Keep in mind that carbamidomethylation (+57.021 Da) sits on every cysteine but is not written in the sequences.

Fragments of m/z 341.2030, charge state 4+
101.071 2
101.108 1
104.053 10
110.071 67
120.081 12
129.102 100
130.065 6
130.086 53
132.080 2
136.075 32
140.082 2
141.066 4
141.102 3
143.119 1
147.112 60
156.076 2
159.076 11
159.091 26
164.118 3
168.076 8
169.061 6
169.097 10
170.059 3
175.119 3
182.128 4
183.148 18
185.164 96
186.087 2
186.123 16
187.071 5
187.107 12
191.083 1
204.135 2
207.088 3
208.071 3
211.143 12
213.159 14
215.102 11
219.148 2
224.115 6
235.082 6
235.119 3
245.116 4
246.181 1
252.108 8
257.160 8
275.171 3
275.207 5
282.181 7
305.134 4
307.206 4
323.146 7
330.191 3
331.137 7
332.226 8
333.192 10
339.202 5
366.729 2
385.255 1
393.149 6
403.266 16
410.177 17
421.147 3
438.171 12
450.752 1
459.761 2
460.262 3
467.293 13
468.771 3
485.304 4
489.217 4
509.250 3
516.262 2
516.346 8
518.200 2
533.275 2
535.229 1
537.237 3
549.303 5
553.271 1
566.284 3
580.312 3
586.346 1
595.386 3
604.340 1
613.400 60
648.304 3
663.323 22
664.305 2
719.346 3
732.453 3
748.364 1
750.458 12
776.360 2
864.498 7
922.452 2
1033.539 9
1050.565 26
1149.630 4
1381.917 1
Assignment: VIVDANHPLAGKK
P(correct): 99%
Other possibilities: none in contention
Calculated monoisotopic mass: 1360.7827 Da | Neutral mass: 1360.783 Da
Fragment assignments:
immonium K 101.11
immonium H 110.07
y1-H2O 129.10
y1-NH3 130.09
y1 147.11
int. DA-CO 159.08
int. PL-CO 183.15
a2 185.16
int. AN 186.09
int. GK 186.12
int. DA 187.07
int. VD-CO 187.11
int. PL 211.14
b2 213.16
int. VD 215.10
int. NH-CO 224.12
int. HP 235.12
int. NH 252.11
int. AGK 257.16
y2 275.21
int. PLA 282.18
y6^2+ 307.21
int. ANH 323.15
y3 332.23
int. PLAG 339.20
y4-H2O 385.26
y4 403.27
int. DANH 438.17
y9-NH3^2+ 459.76
int. PLAGK 467.29
y5 516.35
y6 613.40
y7 750.46
y8 864.50
y10-NH3 1033.54
y10 1050.57
y11 1149.63

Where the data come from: The peptides result from digestion with trypsin. Analysis was carried out on Q Exactive. The peak lists were processed by MaxQuant, which moves fragments of known charge to their 1+ m/z.